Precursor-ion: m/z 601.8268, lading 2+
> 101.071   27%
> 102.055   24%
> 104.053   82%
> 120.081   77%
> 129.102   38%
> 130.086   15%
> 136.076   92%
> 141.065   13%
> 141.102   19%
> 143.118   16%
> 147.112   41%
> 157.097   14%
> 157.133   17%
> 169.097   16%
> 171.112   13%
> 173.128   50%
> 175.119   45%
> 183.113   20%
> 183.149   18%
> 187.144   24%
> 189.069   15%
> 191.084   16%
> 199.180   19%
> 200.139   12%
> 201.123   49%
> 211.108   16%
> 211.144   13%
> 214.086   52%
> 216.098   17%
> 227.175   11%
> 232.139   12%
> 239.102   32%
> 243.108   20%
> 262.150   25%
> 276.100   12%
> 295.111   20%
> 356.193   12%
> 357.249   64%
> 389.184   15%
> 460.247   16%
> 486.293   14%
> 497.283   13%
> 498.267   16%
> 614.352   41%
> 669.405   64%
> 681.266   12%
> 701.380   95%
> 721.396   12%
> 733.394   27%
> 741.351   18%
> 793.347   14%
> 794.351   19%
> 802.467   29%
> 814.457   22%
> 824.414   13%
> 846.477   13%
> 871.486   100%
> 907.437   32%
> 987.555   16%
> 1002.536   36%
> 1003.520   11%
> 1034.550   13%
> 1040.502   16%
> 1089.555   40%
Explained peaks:
ion	m/z
y1	147.11
y3	357.25
y4	486.29
y6	614.35
y7	701.38
y8	814.46
y9	871.49
y11	1089.56
b2	201.12
b4	389.18
y1-H2O	129.10
y1-NH3	130.09
b2-H2O	183.11
a2	173.13
SGA internal	216.10
SMG internal	276.10
immonium E	102.06
immonium M	104.05
Top hit: LSMGLSGAEPIK
Assignment confidence: confident
Molecular formula: C52H91N13O17S
Mass error: +1.2 ppm
Share of listed intensity explained: 41%
Bond coverage: 9 of 11
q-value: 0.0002
Organism: Marchantia polymorpha
Observed mass: 1201.639 Da

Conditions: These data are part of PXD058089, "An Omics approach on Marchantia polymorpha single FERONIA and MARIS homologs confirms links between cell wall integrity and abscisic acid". In terms of species, the sample is from Marchantia polymorpha. Conditions of this sample: run type: fraction series; material: thallus with rhizoids; pooled conditions: Tak-1, Tak-2, Mpfer-1, Mpmri-1; extract: strong cation exchange fractionation; fraction: SCX fraction 6. The protease here was trypsin. These are HCD spectra acquired on Q Exactive Plus.